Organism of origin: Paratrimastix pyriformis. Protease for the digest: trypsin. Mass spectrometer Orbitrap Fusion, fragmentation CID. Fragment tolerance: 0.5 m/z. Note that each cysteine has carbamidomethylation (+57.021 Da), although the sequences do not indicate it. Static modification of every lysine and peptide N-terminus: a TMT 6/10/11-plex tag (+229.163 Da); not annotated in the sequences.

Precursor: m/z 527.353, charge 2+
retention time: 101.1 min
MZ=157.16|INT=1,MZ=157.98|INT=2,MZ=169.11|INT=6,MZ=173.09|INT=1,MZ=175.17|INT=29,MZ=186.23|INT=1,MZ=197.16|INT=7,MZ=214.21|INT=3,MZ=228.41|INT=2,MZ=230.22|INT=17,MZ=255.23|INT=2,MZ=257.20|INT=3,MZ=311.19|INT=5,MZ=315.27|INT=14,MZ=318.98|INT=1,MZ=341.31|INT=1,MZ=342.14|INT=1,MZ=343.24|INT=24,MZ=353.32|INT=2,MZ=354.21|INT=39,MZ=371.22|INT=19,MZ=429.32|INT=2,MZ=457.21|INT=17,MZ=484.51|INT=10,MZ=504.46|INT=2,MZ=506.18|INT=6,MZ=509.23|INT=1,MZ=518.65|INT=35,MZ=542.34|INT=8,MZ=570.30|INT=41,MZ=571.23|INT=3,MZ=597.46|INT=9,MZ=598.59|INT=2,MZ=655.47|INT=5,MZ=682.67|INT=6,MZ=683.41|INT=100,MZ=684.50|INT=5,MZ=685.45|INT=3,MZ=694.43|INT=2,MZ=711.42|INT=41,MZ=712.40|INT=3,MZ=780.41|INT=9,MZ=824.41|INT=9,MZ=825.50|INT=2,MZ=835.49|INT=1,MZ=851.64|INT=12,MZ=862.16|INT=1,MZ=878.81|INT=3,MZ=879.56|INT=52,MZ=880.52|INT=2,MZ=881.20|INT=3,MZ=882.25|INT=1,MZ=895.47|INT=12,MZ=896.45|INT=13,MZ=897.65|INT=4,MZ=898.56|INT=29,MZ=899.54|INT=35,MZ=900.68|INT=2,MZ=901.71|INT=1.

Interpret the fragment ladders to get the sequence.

The precursor, m/z 527.353 with charge state 2+, has neutral mass 1052.691 Da.

y ions read from the C-terminal end; the starting point is water plus a proton (19.018):
y1 175.17: +156.15 = R
y3 371.22: +196.05 = possibly P + V
y4 484.51: +113.29 = L/I
y5 597.46: +112.95 = L/I
y6 711.42: +113.96 = N
Interval from the last y ion to the full peptide (MH+): 342.28 = L/I with the terminal +229.16

Take a proton (1.007) as the start and read the b series from the N-terminus:
b1 343.24: +342.23 = L/I with the terminal +229.16
b2 457.21: +113.97 = N
b3 570.30: +113.09 = L/I
b4 683.41: +113.11 = L/I
b5 780.41: +97.00 = P
b6 879.56: +99.15 = V
From the last b ion up to MH+ less water: 156.13 = R

The peptide in the match is LNIIPVR, at 1052.691 Da by calculation. The ladders do not distinguish L from I.

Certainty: confident
Interpreted peaks:
175.17	y1
371.22	y3
484.51	y4
597.46	y5
711.42	y6
343.24	b1
457.21	b2
570.30	b3
683.41	b4
780.41	b5
879.56	b6
257.20	y2-NH3
353.32	y3-H2O
354.21	y3-NH3
694.43	y6-NH3
315.27	a1
429.32	a2
542.34	a3
655.47	a4
851.64	a6
518.65	prec-H2O^2
571.23	b3 M+1
598.59	y5 M+1
684.50	b4 M+1
712.40	y6 M+1
880.52	b6 M+1